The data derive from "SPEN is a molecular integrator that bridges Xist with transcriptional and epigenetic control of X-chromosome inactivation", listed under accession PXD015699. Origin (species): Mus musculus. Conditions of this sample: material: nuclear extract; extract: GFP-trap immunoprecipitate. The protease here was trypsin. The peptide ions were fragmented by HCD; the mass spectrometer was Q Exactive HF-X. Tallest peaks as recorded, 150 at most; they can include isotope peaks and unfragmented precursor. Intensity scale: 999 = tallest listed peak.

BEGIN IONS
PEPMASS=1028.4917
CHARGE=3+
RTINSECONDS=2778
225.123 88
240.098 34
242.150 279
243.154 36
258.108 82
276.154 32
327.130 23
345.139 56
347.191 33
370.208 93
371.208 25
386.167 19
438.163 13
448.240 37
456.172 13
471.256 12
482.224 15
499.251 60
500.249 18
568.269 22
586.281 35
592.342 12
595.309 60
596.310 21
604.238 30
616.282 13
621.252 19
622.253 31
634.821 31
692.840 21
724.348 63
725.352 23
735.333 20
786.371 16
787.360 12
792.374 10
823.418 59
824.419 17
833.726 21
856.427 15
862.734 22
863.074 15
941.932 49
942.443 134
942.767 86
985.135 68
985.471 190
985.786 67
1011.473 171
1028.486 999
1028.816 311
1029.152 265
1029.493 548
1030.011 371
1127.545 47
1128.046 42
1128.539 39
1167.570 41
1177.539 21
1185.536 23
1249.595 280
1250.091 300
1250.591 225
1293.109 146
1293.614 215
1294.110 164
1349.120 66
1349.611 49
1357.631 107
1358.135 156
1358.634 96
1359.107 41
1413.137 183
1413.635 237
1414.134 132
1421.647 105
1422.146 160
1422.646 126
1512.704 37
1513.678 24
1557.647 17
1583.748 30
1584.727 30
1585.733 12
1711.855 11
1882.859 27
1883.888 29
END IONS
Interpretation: LQQESPFSFHGNKAEDTSEKVEFTAEK [99%]
Monoisotopic mass: 3082.4520 Da
Error: +0.4 ppm
Intensity explained: 79%
Cleavages seen: 15 of 26
Source protein: Nuclear pore complex protein Nup50 (Nup50, Q9JIH2)
Position in protein: 230-256
Taxon: Mus musculus
Identified fragments:
- b2-NH3, 225.123
- internal-QE-H2O, 240.098
- b2, 242.150
- b2 M+1, 243.154
- internal-QE, 258.108
- y2, 276.154
- internal-QES-H2O, 327.130
- internal-QES, 345.139
- y3, 347.191
- b3, 370.208
- b3 M+1, 371.208
- internal-QQE, 386.167
- y4, 448.240
- a4, 471.256
- b4-NH3, 482.224
- b4, 499.251
- b5-H2O, 568.269
- b5, 586.281
- y5, 595.309
- y5 M+1, 596.310
- y11^2+, 634.821
- y6, 724.348
- y6 M+1, 725.352
- b14^2+, 786.371
- y14^2+, 792.374
- y7, 823.418
- y7 M+1, 824.419
- y15^2+, 856.427
- p^3+, 1028.486
- p^3+ M+1, 1028.816
- p^3+ M+2, 1029.152
- p^3+ M+3, 1029.493
- y20^2+, 1127.545
- y20^2+ M+1, 1128.046
- y20^2+ M+2, 1128.539
- y22^2+, 1249.595
- y22^2+ M+1, 1250.091
- y22^2+ M+2, 1250.591
- y23^2+, 1293.109
- y23^2+ M+1, 1293.614
- y23^2+ M+2, 1294.110
- y24-NH3^2+, 1349.120
- y24-NH3^2+ M+1, 1349.611
- y24^2+, 1357.631
- y24^2+ M+1, 1358.135
- y24^2+ M+2, 1358.634
- y25-NH3^2+, 1413.137
- y25-NH3^2+ M+1, 1413.635
- y25-NH3^2+ M+2, 1414.134
- y25^2+, 1421.647
- y25^2+ M+1, 1422.146
- y25^2+ M+2, 1422.646
- y13, 1512.704
- y14, 1583.748
- y15, 1711.855